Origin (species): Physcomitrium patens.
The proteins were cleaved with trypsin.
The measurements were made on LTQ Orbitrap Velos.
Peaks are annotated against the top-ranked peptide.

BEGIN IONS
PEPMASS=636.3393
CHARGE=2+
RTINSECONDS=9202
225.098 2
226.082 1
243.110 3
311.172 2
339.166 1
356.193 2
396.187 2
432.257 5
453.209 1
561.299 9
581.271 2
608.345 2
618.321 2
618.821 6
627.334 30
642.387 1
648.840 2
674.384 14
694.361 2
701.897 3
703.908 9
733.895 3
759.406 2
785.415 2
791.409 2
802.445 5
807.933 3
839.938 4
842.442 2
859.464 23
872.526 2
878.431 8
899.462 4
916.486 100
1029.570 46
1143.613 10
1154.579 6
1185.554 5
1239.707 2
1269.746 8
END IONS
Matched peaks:
432.257: y4
561.299: y5
674.384: y6
802.445: y7
859.464: y8
916.486: y9
1029.570: y10
1143.613: y11
243.110: b2
356.193: b3
785.415: y7-NH3
842.442: y8-NH3
899.462: y9-NH3
225.098: b2-H2O
226.082: b2-NH3
339.166: b3-NH3
396.187: b4-NH3
453.209: b5-NH3
581.271: b6-NH3
627.334: precursor-H2O++
Candidate sequences:
1) QNIGGQLEGLSR | 0.99
Bonds covered: 8 of 11; From protein: Uncharacterized protein (LOC112276828, A0A2K1IF67); Location: 285-296; Species: Physcomitrium patens; Order taken from the database: G9-R12